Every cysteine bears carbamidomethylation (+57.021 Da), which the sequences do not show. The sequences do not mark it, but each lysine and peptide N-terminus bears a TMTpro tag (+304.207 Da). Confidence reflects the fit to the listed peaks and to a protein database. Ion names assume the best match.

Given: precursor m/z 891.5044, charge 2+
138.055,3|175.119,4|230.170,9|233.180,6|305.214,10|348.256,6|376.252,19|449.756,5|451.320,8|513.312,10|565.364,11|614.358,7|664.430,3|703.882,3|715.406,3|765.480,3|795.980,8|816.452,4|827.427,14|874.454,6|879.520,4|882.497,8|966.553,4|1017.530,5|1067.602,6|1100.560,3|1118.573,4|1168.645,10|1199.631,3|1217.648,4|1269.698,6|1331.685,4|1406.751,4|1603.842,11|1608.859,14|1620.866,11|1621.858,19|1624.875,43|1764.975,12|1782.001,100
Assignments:
- 451.320: y1+
- 565.364: y2+
- 664.430: y3+
- 765.480: y4+
- 879.520: y5+
- 966.553: y6+
- 1067.602: y7+
- 1168.645: y8+
- 1269.698: y9+
- 1406.751: y10+
- 703.882: y10++
- 376.252: b1+
- 513.312: b2+
- 614.358: b3+
- 715.406: b4+
- 816.452: b5+
- 1017.530: b7+
- 1118.573: b8+
- 1217.648: b9+
- 1331.685: b10+
- 1100.560: b8-H2O+
- 1199.631: b9-H2O+
- 348.256: a1+
- 882.497: parent-H2O++
- 1782.001: parent+
- 305.214: whole tag
Candidates, best first:
1. AHTTTSNTVNK, secure
Mods: only the fixed ones
Share of listed intensity explained: 60%
Taxon: Python bivittatus
Residues the ladder does not order: none

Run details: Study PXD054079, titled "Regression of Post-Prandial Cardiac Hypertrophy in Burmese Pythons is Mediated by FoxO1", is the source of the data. Taxonomy: Python bivittatus. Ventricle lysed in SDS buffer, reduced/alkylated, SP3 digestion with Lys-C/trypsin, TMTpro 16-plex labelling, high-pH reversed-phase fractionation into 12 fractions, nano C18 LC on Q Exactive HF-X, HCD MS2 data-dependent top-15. Recorded for this sample: material: heart ventricle tissue; mixed: pooled feeding timepoints (TMT multiplex). Proteins were subjected to digestion with trypsin. Instrument used: Q Exactive HF-X. The peak lists were processed by MaxQuant, which moves fragments of known charge to their 1+ m/z.